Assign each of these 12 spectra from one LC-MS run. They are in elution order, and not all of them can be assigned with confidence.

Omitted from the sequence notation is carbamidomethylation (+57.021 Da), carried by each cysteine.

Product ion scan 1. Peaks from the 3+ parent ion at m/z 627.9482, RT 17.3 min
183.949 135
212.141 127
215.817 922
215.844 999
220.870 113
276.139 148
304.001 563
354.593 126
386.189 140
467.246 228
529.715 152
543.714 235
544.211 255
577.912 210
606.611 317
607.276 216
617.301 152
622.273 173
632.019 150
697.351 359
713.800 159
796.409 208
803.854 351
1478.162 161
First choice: M(ox)KDEENGEHVGTTYQK (confidence 90%)
Cleavages seen: 5 of 15
Stretches of unproven order: M1-K2, D3-E5, N6-E8, G11-K16
Fragment ions:
m/z 212.141: b2-CH4SO
m/z 276.139: b2
m/z 467.246: y8++
m/z 543.714: b9++
m/z 544.211: b9++ M+1
m/z 617.301: y11++
m/z 622.273: parent-NH3+++
m/z 697.351: y6
m/z 713.800: b13-H2O++
m/z 803.854: y14++

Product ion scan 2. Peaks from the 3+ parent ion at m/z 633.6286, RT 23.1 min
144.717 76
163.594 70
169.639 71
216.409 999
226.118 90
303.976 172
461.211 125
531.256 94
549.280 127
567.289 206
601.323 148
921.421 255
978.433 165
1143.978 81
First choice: HQLSTPQEGPTSSEDSAK (confidence 60%)
Fragment ions:
m/z 461.211: y9++
m/z 549.280: b5-H2O
m/z 567.289: b5
m/z 921.421: y9
m/z 978.433: y10

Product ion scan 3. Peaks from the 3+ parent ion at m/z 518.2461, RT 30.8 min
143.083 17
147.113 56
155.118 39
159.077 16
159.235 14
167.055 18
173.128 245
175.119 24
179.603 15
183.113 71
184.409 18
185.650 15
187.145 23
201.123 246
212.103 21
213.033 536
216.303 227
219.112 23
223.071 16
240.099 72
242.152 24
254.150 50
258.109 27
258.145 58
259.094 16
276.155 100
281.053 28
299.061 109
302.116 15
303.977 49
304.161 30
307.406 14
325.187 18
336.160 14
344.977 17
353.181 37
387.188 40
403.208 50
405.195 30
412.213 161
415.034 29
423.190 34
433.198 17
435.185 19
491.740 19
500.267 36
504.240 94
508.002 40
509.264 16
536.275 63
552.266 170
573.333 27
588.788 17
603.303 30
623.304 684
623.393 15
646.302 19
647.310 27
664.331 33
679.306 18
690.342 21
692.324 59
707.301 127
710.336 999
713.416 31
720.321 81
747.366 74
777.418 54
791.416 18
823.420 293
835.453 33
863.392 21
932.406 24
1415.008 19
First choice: RYEEEVGSVAEER (confidence 90%)
Cleavages seen: 8 of 12
Stretches of unproven order: R1-E5
Fragment ions:
m/z 175.119: y1
m/z 304.161: y2
m/z 423.190: b7-H2O++
m/z 433.198: y3
m/z 504.240: y4
m/z 603.303: y5
m/z 679.306: a5
m/z 690.342: y6
m/z 707.301: b5
m/z 747.366: y7
m/z 863.392: b7
m/z 932.406: b8-H2O

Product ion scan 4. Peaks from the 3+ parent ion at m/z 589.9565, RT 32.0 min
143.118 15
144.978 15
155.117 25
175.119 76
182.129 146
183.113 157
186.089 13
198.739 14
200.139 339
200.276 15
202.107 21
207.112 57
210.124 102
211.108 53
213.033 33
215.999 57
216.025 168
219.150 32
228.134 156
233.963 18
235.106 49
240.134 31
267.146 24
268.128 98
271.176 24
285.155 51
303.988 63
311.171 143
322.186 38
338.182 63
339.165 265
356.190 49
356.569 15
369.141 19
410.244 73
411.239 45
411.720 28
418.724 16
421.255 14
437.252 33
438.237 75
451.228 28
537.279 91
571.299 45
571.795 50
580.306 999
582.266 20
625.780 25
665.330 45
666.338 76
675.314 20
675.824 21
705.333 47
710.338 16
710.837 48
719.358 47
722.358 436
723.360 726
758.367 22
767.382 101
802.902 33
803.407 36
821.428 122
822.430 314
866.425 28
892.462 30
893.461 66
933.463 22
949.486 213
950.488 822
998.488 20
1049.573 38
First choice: YAIAVHDHGTEYVHR (confidence 90%)
Cleavages seen: 8 of 14
Stretches of unproven order: H6-D7, H8-Y12, V13-H14
Fragment ions:
m/z 175.119: y1
m/z 207.112: a2
m/z 235.106: b2
m/z 411.239: y3
m/z 625.780: y10++
m/z 675.314: y11++
m/z 710.837: y12++
m/z 758.367: y13-H2O++
m/z 767.382: y13++
m/z 802.902: y14++
m/z 803.407: y14++ M+1
m/z 998.488: y8

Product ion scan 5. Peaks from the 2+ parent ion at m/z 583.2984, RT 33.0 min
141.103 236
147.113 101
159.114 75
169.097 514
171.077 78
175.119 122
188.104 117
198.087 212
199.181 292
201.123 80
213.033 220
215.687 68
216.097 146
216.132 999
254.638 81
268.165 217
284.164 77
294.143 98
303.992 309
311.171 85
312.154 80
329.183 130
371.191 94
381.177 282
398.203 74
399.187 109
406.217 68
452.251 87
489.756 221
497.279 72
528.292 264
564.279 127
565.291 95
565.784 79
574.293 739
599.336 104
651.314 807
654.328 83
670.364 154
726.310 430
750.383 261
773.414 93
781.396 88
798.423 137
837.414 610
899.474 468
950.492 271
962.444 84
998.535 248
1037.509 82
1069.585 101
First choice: QSISVSSAQMK (confidence 99%)
Cleavages seen: 7 of 10
Stretches of unproven order: Q1-S2, S7-A8, Q9-M10
Fragment ions:
m/z 147.113: y1
m/z 188.104: a2
m/z 198.087: b2-H2O
m/z 216.097: b2
m/z 311.171: b3-H2O
m/z 312.154: b3-NH3
m/z 329.183: b3
m/z 398.203: b4-H2O
m/z 399.187: b4-NH3
m/z 406.217: y3
m/z 497.279: b5-H2O
m/z 564.279: y5
m/z 574.293: parent-H2O++
m/z 651.314: y6
m/z 750.383: y7
m/z 837.414: y8
m/z 950.492: y9

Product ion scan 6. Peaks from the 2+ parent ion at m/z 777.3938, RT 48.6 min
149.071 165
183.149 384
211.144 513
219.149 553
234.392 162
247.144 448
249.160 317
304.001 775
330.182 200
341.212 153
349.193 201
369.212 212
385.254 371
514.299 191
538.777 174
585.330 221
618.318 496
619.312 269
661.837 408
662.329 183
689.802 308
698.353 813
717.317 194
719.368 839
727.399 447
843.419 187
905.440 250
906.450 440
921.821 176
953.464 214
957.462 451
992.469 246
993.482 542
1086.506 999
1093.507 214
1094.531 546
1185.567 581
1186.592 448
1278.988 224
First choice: ASPLVENEEAEPIR (confidence 99%)
Cleavages seen: 8 of 13
Stretches of unproven order: A1-S2, P3-L4, P12-R14
Fragment ions:
m/z 369.212: b4
m/z 385.254: y3
m/z 514.299: y4
m/z 585.330: y5
m/z 698.353: y12++
m/z 843.419: y7
m/z 957.462: y8
m/z 1086.506: y9
m/z 1185.567: y10

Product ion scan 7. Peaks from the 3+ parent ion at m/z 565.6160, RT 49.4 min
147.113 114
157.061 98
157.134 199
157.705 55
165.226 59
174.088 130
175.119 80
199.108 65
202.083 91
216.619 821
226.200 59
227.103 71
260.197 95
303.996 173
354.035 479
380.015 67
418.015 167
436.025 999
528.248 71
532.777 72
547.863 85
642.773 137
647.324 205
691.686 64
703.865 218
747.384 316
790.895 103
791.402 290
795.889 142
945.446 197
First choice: NSSISREEQDAFAIK (confidence 90%)
Cleavages seen: 6 of 14
Stretches of unproven order: S5-A13
Fragment ions:
m/z 147.113: y1
m/z 174.088: a2
m/z 202.083: b2
m/z 260.197: y2
m/z 647.324: y11++
m/z 703.865: y12++
m/z 747.384: y13++
m/z 790.895: y14++

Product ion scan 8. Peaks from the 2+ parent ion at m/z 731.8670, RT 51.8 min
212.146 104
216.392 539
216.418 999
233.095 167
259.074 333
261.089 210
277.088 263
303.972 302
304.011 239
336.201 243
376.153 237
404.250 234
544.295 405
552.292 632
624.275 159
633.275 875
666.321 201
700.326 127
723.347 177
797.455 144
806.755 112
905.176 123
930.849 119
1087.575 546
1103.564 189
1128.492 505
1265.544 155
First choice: EM(ox)VPPTVIMSSQK (confidence 60%)
Fragment ions:
m/z 259.074: b2-H2O
m/z 277.088: b2
m/z 376.153: b3
m/z 544.295: y10++
m/z 723.347: parent-NH3++
m/z 1087.575: y10

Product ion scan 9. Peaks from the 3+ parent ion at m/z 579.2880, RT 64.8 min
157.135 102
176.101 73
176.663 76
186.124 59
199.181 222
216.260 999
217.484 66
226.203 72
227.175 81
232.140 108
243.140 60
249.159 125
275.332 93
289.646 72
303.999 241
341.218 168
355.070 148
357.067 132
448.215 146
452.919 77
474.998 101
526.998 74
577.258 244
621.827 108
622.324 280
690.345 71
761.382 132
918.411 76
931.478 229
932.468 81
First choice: NPAVHWINNLETDGR (confidence 90%)
Cleavages seen: 6 of 14
Stretches of unproven order: N1-I7, T12-D13, G14-R15
Fragment ions:
m/z 232.140: y2
m/z 448.215: y4
m/z 577.258: y5
m/z 690.345: y6
m/z 918.411: y8
m/z 932.468: b8

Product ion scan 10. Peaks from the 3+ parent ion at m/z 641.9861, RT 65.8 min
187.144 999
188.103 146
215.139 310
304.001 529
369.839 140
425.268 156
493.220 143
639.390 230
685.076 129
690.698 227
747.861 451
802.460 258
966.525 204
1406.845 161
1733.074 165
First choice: TLNTPEDSTYYTLIHR (confidence 90%)
Cleavages seen: 5 of 15
Stretches of unproven order: T1-L2, N3-T4, P5-Y10, T12-L13, I14-R16
Fragment ions:
m/z 187.144: a2
m/z 215.139: b2
m/z 425.268: y3
m/z 639.390: y5
m/z 747.861: y12++
m/z 802.460: y6

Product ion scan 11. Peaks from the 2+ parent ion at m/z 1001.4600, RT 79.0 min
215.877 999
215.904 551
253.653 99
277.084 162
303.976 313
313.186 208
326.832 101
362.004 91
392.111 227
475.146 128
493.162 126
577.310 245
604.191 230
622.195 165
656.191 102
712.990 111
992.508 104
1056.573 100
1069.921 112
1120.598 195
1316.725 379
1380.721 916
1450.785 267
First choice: M(ox)EDTEPYSTELLAAM(ox)IR (confidence 90%)
Cleavages seen: 6 of 16
Stretches of unproven order: M1-E2, P6-Y7, S8-L12, A13-R17
Fragment ions:
m/z 277.084: b2
m/z 392.111: b3
m/z 475.146: b4-H2O
m/z 493.162: b4
m/z 577.310: y5
m/z 604.191: b5-H2O
m/z 622.195: b5
m/z 1120.598: y10
m/z 1380.721: y12

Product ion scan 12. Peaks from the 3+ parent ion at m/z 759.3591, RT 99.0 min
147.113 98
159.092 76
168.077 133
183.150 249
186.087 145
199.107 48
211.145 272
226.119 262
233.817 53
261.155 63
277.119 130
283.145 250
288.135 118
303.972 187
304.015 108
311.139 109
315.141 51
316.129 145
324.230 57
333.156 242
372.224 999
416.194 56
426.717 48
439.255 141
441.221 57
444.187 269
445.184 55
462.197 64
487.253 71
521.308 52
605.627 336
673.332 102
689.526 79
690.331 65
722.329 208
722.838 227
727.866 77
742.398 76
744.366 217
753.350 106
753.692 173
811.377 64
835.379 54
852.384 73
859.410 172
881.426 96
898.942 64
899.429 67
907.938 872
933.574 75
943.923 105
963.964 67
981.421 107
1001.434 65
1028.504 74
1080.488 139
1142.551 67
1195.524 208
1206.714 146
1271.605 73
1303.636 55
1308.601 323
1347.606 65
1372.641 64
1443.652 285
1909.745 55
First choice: QGFEPPTFTGWFHAWDPQK (confidence 99%)
Cleavages seen: 13 of 18
Stretches of unproven order: Q1-G2, P6-F8, G10-W11, P17-Q18
Fragment ions:
m/z 147.113: y1
m/z 159.092: immonium W
m/z 168.077: b2-H2O
m/z 186.087: b2
m/z 199.107: int(PT)
m/z 226.119: int(PQ)
m/z 277.119: int(FE)
m/z 315.141: b3-H2O
m/z 316.129: b3-NH3
m/z 333.156: b3
m/z 372.224: y3
m/z 441.221: y7++
m/z 444.187: b4-H2O
m/z 462.197: b4
m/z 487.253: y4
m/z 673.332: y5
m/z 744.366: y6
m/z 753.350: parent-H2O+++
m/z 753.692: parent-NH3+++
m/z 859.410: y14++
m/z 881.426: y7
m/z 898.942: y15-H2O++
m/z 899.429: y15-NH3++
m/z 907.938: y15++
m/z 943.923: b16-H2O++
m/z 1028.504: y8
m/z 1271.605: y10
m/z 1372.641: y11
Likely interfering peptide: PIIDVENM(ox)TDLDK [z=2] - b2 211.145, b3 324.230, b4 439.255, y8 981.421, y9 1080.488, y11 1308.601

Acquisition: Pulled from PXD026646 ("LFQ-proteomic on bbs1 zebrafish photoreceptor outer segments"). Derived from Danio rerio. Sample details: material: photoreceptor outer segments (retina); genotype: bbs1 knockout; time: adult, 5 months; extract: sucrose gradient enriched outer segments. Digestion was done with trypsin. Instrument and fragmentation method: Q Exactive HF, HCD.